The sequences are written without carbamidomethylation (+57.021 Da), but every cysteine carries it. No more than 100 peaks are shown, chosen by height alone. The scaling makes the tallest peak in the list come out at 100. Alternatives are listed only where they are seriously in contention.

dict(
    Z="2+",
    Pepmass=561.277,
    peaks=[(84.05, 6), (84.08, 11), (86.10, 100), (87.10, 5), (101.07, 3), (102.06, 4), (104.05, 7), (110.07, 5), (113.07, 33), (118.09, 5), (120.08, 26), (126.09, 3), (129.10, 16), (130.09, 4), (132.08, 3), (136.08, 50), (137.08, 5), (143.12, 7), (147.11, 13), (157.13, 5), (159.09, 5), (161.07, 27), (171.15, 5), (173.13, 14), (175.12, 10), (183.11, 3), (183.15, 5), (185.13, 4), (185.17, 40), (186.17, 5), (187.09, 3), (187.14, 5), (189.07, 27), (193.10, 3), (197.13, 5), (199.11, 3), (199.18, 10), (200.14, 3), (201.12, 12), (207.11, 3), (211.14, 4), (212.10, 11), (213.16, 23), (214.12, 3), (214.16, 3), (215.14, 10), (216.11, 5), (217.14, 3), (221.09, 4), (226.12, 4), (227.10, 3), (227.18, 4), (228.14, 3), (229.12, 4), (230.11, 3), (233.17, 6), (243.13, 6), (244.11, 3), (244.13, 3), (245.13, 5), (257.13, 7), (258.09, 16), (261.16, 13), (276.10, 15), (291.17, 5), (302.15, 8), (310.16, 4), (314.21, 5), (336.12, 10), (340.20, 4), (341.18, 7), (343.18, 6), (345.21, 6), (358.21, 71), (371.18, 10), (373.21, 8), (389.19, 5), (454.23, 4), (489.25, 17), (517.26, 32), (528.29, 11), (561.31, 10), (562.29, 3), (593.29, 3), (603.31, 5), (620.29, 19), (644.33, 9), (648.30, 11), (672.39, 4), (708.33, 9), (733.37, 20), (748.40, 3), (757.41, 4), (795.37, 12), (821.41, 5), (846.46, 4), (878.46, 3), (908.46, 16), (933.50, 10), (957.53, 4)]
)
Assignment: GMSLIMMPNK (confident, 99%)
Molecular formula: C47H84N12O13S3; Calculated mass: 1120.5443 Da; Explained intensity: 42%; Source protein: Elongation factor 1-alpha (SMACR_03426, A0A8S8ZCE2); Location: 558-567; Neutral mass: 1120.539 Da
Interpreted peaks:
86.10: imm(L/I)
358.21: y3
189.07: b2
161.07: a2
733.37: y6
620.29: y5
489.25: y4
129.10: y1-H2O
258.09: b3-H2O
276.10: b3
147.11: y1
261.16: y2
84.08: imm(K-NH3)
371.18: b4-H2O
933.50: y8
341.18: y3-NH3
104.05: imm(M)
389.19: b4
87.10: imm(L/I) M+1
314.21: internal SLI
340.20: y3-H2O
846.46: y7
130.09: y1-NH3
244.13: y2-NH3

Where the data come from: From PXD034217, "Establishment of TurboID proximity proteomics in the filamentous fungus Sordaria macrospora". The sample is from Sordaria macrospora. Mycelium ground in liquid nitrogen, lysed, SDS-denatured; biotinylated proteins enriched on Strep-Tactin Sepharose, short SDS-PAGE, in-gel trypsin digest, C18 StageTips; nanoLC C18 50 cm, Q Exactive HF, HCD, label-free quantification (MaxQuant). The proteins were cleaved with trypsin. The mass spectrometer was Q Exactive HF. Fragments with a clear isotope pattern were recalculated as singly charged ions.